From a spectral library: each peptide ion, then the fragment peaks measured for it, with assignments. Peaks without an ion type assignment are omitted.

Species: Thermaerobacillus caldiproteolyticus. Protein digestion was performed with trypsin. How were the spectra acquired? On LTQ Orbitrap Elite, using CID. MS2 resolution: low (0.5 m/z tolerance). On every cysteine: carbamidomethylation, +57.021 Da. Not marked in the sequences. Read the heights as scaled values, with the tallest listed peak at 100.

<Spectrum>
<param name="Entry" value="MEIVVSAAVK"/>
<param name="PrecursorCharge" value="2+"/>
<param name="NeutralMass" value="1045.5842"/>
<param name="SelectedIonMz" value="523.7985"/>
<peak_mz>233.2 261.0 374.2 388.2 445.3 473.2 475.3 514.4 544.3 572.4 574.4 631.4 641.4 673.5 674.5 786.5 787.5 900.6 915.6</peak_mz>
<RelativeIntensity>15 46 29 5 12 20 17 74 6 8 45 7 6 70 11 100 14 7 9</RelativeIntensity>
<label>"a2" "b2" "b3" "y4" "a4" "b4" "y5" "precursor-H2O++" "a5" "b5" "y6" "a6" "b6-H2O" "y7" "y7 13C" "y8" "y8 13C" "b9" "y9"</label>
</Spectrum>
Estimated confidence: high

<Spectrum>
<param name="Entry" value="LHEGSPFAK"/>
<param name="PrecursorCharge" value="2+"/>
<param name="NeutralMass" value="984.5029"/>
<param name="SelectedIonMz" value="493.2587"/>
<peak_mz>223.1 234.1 251.1 347.3 362.3 380.2 381.1 436.9 462.3 484.5 524.2 549.2 606.4 607.4 735.4 736.4 768.4 839.4 840.5</peak_mz>
<RelativeIntensity>8 15 65 2 4 28 4 62 7 39 2 2 34 12 100 35 4 7 3</RelativeIntensity>
<label>"a2" "b2-NH3" "b2" "y3-H2O" "b3-H2O" "b3" "b3 13C" "y8++" "y4" "precursor-H2O++" "b5" "y5" "y6" "y6 13C" "y7" "y7 13C" "b7" "b8" "b8 13C"</label>
</Spectrum>
Estimated confidence: high

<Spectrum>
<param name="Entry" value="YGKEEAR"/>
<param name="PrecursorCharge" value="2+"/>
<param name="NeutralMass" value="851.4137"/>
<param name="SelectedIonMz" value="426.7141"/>
<peak_mz>175.1 246.1 316.7 345.1 349.1 375.1 460.2 478.2 486.3 504.2 505.1 589.2 607.2 608.2 632.3 633.3 660.3 678.3 689.3 690.3</peak_mz>
<RelativeIntensity>7 88 79 56 12 31 9 19 7 100 27 10 66 18 24 9 5 8 43 14</RelativeIntensity>
<label>"y1" "y2" "y5++" "y6++" "b3" "y3" "b4-H2O" "b4" "y4-H2O" "y4" "y4 13C" "b5-H2O" "b5" "b5 13C" "y5" "y5 13C" "b6-H2O" "b6" "y6" "y6 13C"</label>
</Spectrum>
Estimated confidence: high

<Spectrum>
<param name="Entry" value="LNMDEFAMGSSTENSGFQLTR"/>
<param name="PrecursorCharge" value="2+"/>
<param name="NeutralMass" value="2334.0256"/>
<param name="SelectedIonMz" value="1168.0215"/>
<peak_mz>389.3 664.5 721.5 804.4 808.5 809.7 821.4 922.5 923.5 935.5 936.6 952.5 953.5 1009.5 1033.6 1051.5 1052.5 1078.5 1079.5 1096.5 1152.6 1153.6 1239.7 1240.6 1326.7 1327.8 1365.7 1366.7 1367.7 1383.8 1384.8 1396.6 1413.7 1496.7 1514.7 1515.8 1527.7 1567.9 1568.8 1569.9 1585.8 1586.9 1614.7 1615.8 1733.0 1733.9 1818.9 1819.8 1946.9</peak_mz>
<RelativeIntensity>5 6 14 8 23 9 9 24 15 17 5 15 6 4 5 23 7 5 6 8 24 11 32 20 26 10 8 10 5 100 59 5 4 5 47 26 4 5 9 5 27 22 6 4 9 11 5 4 4</RelativeIntensity>
<label>"y3" "y5" "y6" "b7-NH3" "y7" "y7 13C" "b7" "y8" "y8 13C" "b8-NH3" "b8-NH3 13C" "b8" "b8 13C" "b9" "y9-H2O" "y9" "y9 13C" "b10-H2O" "b10-NH3" "b10" "y10" "y10 13C" "y11" "y11 13C" "y12" "y12 13C" "y13-H2O" "y13-NH3" "y13-NH3 13C" "y13" "y13 13C" "b13-NH3" "b13" "y14-H2O" "y14" "y14 13C" "b14" "y15-H2O" "y15-NH3" "y15-NH3 13C" "y15" "y15 13C" "b15" "b15 13C" "y16" "y16 13C" "b17" "b17 13C" "b18"</label>
</Spectrum>
Estimated confidence: high

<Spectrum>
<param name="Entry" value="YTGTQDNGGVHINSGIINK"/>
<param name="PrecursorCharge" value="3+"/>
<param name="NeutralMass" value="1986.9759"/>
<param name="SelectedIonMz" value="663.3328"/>
<peak_mz>237.1 265.0 498.3 533.2 551.1 569.6 603.1 719.5 745.4 783.6 834.0 853.5 858.4 862.7</peak_mz>
<RelativeIntensity>6 7 5 2 3 17 9 15 6 12 10 12 4 100</RelativeIntensity>
<label>"a2" "b2" "y9++" "b5-H2O" "b5" "y17-H2O+++ or y17-NH3+++" "y18-H2O+++" "y14++" "y7" "y15++" "y16++" "y17-H2O++" "y8" "y17++"</label>
</Spectrum>
Estimated confidence: high

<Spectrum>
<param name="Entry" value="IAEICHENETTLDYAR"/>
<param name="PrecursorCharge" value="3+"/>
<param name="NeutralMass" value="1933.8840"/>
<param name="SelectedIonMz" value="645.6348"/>
<peak_mz>314.1 319.1 409.2 524.2 525.2 540.0 584.3 587.3 590.2 599.6 706.6 738.4 739.4 755.1 811.6 836.5 839.4 876.1 911.6 1096.4</peak_mz>
<RelativeIntensity>9 7 15 51 10 11 8 8 7 24 8 37 10 21 30 8 19 100 37 11</RelativeIntensity>
<label>"b3" "y5++" "y3" "y4" "y4 13C" "b9-H2O++" "y14+++" "b5" "b10-H2O++" "b10++" "b12++" "y6" "y6 13C" "y12++ or b13-H2O++" "y13++" "b14-H2O++" "y7" "y14++" "y15++" "b9"</label>
</Spectrum>
Estimated confidence: high